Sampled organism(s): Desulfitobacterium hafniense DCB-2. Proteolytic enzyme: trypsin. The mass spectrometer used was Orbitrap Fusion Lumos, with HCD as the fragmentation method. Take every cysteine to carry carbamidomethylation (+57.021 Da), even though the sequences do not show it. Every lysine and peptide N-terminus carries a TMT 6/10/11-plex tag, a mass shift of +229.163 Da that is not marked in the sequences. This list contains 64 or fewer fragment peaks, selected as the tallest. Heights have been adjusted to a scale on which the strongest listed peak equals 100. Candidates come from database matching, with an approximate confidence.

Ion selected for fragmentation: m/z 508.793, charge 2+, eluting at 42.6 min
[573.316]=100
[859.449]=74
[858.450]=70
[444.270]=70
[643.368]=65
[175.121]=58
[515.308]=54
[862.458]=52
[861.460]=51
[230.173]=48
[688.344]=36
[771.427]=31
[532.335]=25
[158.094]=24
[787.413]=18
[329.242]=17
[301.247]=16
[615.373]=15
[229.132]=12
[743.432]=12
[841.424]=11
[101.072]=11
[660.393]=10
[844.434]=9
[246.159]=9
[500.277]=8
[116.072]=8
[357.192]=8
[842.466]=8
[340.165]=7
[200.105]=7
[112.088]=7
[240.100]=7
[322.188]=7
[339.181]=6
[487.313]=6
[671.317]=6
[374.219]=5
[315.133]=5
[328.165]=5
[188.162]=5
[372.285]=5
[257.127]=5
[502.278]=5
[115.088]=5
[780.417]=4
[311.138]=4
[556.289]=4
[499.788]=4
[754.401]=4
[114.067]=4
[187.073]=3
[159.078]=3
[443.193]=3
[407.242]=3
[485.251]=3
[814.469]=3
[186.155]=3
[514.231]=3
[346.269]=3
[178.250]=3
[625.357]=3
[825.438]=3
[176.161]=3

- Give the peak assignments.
  imm(Q) 101.072
imm(R-NH3) 112.088
y1-NH3 158.094
DA-CO internal 159.078
y1 175.121
DA internal 187.073
AQ internal 200.105
y2-NH3 229.132
whole tag 230.173
y2 246.159
QQ internal 257.127
a1 301.247
DAQ internal 315.133
AQQ internal 328.165
b1 329.242
y3-NH3 357.192
y3 374.219
DAQQ internal 443.193
b2 444.270
y4-NH3 485.251
a3 487.313
parent-H2O++ 499.788
parent-NH3++ 500.277
y4 502.278
b3 515.308
y5-NH3 556.289
y5 573.316
a4 615.373
b4-H2O 625.357
b4 643.368
y6-NH3 671.317
y6 688.344
a5 743.432
b5-NH3 754.401
b5 771.427
a6 814.469
b6-NH3 825.438
b6 842.466

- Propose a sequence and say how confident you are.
  * VDAQQAR: 99%

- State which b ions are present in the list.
  b1, b2, b3, b4, b5 and b6.

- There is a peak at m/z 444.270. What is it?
  m/z 444.270 is assigned as b2, that is, the first 2 residues (VD), charge 1+.

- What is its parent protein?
  DNA topoisomerase 1 (topA, B8FRH3), residues 133 to 139.